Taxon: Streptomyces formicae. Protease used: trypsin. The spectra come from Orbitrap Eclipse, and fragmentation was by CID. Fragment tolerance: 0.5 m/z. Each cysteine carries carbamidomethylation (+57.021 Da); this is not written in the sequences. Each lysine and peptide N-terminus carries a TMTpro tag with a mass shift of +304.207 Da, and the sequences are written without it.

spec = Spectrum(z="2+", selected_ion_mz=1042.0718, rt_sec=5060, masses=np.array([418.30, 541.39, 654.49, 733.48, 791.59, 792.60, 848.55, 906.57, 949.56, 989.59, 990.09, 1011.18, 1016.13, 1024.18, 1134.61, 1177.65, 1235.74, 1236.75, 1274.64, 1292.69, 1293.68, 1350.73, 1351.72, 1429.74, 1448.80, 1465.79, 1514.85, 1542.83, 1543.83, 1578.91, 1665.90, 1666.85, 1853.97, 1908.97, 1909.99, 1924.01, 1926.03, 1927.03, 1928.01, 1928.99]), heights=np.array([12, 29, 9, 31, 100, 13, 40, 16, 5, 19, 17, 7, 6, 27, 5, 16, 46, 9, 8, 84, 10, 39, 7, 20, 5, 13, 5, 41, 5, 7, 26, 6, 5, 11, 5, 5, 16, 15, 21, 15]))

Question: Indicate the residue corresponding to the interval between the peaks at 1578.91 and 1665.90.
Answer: Subtraction gives 86.99, which matches the residue mass of serine (S) (87.03).

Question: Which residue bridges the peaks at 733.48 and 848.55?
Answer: Difference 115.07, in line with aspartate (D) (residue mass 115.03).

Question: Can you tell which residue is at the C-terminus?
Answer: Arginine, i.e. R.

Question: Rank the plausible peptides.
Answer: LSLDDTVEDHLPGLVR
Est. probability: 99%

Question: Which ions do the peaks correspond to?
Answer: [(541.39, "y5"), (654.49, "y6"), (791.59, "y7"), (906.57, "y8"), (1134.61, "y10"), (1235.74, "y11"), (1350.73, "y12"), (1465.79, "y13"), (1578.91, "y14"), (1665.90, "y15"), (418.30, "b1"), (733.48, "b4"), (848.55, "b5"), (949.56, "b6"), (1177.65, "b8"), (1292.69, "b9"), (1429.74, "b10"), (1542.83, "b11"), (1908.97, "b15"), (1448.80, "y13-NH3"), (1274.64, "b9-H2O"), (1514.85, "a11"), (792.60, "y7 isotope"), (1236.75, "y11 isotope"), (1293.68, "b9 isotope"), (1351.72, "y12 isotope"), (1543.83, "b11 isotope"), (1666.85, "y15 isotope"), (1909.99, "b15 isotope")]

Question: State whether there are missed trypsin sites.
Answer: Count: 0.

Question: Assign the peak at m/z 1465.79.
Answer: m/z 1465.79 is y13: the last 13 residues (DDTVEDHLPGLVR), charge 1+.